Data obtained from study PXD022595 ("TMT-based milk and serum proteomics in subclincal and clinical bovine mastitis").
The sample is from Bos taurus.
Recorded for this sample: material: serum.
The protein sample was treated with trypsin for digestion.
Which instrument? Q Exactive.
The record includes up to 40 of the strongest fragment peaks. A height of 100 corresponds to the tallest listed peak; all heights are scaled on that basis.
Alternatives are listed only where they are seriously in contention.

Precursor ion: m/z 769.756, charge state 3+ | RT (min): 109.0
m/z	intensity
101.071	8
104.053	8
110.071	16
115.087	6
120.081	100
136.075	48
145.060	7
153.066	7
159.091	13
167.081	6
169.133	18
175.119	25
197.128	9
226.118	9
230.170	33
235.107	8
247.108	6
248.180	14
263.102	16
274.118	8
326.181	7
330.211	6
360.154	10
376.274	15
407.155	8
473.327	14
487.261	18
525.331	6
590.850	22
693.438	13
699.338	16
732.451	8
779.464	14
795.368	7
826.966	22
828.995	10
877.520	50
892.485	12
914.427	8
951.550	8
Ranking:
#1 GSFDFPVGDAISK[TMT6plex]ILQVER: 90%
Mods: a TMT 6/10/11-plex tag on K13
Share of listed intensity explained: 45%
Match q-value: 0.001
Neutral mass: 2306.246 Da
Order taken from the database: G1-S2, F3-D4, G8-D9, A10-E18
Fragment assignments:
175.119 y1 +R
693.438 y10++
779.464 y12++ +GD
828.995 y13++ +V
877.520 y14++ +P
145.060 b2 +GS
407.155 b4 +FD
274.118 b3-H2O
360.154 internal DFP
101.071 Q immonium
120.081 F immonium
230.170 whole tag